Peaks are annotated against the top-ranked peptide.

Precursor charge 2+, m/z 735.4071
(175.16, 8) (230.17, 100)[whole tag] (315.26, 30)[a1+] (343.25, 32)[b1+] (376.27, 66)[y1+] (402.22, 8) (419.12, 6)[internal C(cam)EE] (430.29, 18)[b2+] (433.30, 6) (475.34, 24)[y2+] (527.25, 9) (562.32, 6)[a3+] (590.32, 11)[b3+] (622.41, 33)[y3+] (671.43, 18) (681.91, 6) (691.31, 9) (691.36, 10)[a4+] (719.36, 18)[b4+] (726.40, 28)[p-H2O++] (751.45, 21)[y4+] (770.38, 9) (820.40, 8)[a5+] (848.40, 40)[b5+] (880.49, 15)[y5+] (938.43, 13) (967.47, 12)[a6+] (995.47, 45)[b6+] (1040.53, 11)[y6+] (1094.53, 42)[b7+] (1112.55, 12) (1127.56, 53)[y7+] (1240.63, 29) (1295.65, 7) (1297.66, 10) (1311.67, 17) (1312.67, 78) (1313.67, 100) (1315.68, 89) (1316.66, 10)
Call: (tmt)-LSC(cam)EEFVK(tmt) (firm, 99%)
Monoisotopic mass: 1468.8001 Da
Precursor mass error: -0.3 ppm
Observed mass: 1468.800 Da
Specificity: one end was not made by the enzyme
Stretches of unproven order: none

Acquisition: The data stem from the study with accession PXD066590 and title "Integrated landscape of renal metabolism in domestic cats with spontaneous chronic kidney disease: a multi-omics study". The origin of the sample is Felis catus. Enzyme: trypsin. Note that the instrument was Orbitrap Fusion Lumos.